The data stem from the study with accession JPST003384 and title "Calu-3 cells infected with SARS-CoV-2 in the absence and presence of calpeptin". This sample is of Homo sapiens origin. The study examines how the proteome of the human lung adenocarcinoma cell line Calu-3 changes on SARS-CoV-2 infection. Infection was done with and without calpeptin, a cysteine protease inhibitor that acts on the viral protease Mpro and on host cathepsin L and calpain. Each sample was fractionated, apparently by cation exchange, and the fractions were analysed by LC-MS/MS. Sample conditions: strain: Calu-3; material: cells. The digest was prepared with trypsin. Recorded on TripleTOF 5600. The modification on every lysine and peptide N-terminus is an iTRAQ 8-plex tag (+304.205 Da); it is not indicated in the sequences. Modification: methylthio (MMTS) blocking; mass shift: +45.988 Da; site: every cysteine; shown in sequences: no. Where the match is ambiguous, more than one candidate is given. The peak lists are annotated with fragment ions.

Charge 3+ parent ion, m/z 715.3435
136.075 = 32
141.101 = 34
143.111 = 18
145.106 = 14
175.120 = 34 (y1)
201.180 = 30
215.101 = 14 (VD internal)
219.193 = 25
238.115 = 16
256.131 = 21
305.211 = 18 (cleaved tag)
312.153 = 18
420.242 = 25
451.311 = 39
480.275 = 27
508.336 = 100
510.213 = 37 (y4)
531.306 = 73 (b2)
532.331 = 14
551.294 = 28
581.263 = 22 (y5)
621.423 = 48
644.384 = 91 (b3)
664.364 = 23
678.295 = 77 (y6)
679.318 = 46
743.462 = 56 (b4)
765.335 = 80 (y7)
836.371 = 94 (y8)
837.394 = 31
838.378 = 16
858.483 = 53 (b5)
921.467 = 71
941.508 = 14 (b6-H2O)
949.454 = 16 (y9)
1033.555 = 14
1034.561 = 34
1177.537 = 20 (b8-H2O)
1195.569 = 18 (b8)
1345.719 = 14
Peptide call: PEIVDTCSLASPASVCR
ID confidence: firm, 99%
Elemental formula: C81[13C]7H150N23[15N]O29S4; Monoisotopic mass: 2143.0089 Da; Precursor error: -0.1 ppm; Taxon: Homo sapiens; Measured neutral mass: 2143.009 Da